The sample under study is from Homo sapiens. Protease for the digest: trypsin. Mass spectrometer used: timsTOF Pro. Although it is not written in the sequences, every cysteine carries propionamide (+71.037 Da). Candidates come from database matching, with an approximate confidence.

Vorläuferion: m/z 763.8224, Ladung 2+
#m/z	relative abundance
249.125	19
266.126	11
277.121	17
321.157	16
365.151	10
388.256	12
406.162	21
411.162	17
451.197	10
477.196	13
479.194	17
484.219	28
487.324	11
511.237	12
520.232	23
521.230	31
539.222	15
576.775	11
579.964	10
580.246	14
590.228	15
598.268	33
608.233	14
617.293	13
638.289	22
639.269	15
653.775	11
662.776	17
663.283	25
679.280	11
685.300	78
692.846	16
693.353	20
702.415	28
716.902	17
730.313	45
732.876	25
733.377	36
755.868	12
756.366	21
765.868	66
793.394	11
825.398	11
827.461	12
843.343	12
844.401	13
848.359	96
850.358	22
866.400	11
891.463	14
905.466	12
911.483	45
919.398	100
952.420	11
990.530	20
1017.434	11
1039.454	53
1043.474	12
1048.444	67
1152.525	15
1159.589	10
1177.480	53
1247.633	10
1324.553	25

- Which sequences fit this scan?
  AMFEEAYSNYCK (0.99)

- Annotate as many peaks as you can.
  y2+ 321.16, y3+ 484.22, y4+ 598.27, y5+ 685.30, y6+ 848.36, y7+ 919.40, y8+ 1048.44, y9+ 1177.48, y10+ 1324.55, y10++ 662.78, b4+ 479.19, b5+ 608.23, b6+ 679.28, y7-H2O++ 451.20, y9-H2O++ 580.25, y10-H2O++ 653.78, b5-H2O+ 590.23, int. FEE 406.16, int. FEEA 477.20, y10++ isotope 663.28

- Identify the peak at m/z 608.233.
  It is b5+ at m/z 608.233: the first 5 residues (AMFEE), charge 1+.

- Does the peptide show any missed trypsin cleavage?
  Missed sites: 0.